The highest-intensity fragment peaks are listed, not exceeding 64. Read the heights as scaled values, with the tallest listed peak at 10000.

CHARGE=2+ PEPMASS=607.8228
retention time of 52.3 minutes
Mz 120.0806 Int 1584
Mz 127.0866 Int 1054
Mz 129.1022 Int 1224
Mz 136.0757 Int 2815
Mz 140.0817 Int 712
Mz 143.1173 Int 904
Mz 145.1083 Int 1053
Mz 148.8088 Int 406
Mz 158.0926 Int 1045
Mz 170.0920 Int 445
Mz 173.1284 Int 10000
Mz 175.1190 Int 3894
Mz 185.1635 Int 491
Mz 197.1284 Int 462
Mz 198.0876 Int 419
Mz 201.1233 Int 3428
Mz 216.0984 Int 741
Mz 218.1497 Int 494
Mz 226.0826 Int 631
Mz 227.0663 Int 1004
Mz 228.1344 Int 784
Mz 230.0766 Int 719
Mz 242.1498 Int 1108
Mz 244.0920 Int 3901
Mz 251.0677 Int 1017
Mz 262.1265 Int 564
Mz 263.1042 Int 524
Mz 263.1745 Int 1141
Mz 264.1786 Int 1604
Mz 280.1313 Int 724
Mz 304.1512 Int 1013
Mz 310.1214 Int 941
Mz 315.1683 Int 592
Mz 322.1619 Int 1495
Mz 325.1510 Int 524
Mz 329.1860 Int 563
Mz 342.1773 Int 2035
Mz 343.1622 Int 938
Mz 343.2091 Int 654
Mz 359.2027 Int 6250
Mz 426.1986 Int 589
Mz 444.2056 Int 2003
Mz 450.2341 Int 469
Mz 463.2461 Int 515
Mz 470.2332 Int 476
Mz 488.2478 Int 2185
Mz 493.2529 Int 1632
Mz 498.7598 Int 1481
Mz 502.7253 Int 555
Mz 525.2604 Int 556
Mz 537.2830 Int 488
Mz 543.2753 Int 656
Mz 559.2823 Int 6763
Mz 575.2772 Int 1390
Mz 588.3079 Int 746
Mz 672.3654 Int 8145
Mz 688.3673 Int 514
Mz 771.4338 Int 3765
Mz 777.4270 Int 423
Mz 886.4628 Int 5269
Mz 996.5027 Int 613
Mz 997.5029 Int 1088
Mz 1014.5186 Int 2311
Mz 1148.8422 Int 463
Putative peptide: SLQDVIAEPSR
How sure: confident
Molecular formula: C51H87N15O19
Calculated monoisotopic mass: 1213.6303 Da
Precursor mass error: +0.6 ppm
Matched intensity: 68%
Bonds covered: 8 of 10
Protein match: Homoserine kinase (thrB, A0A918Q157)
Residues: 224-234
Species: Echinicola pacifica
Measured neutral mass: 1213.631 Da
Order taken from the database: S1-L2, P9-S10
Peak assignments: y1 at 175.1190 | y3 at 359.2027 | y4 at 488.2478 | y5 at 559.2823 | y6 at 672.3654 | y7 at 771.4338 | y8 at 886.4628 | y9 at 1014.5186 | b2 at 201.1233 | b3 at 329.1860 | b4 at 444.2056 | b5 at 543.2753 | y1-NH3 at 158.0926 | y3-NH3 at 342.1773 | y4-H2O at 470.2332 | y9-H2O at 996.5027 | y9-NH3 at 997.5029 | y9-H2O^2+ at 498.7598 | b4-H2O at 426.1986 | b5-H2O at 525.2604 | a2 at 173.1284 | internal-QD-CO at 216.0984 | internal-LQ at 242.1498 | internal-QD at 244.0920 | internal-QDV at 343.1622

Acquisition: enzyme=trypsin.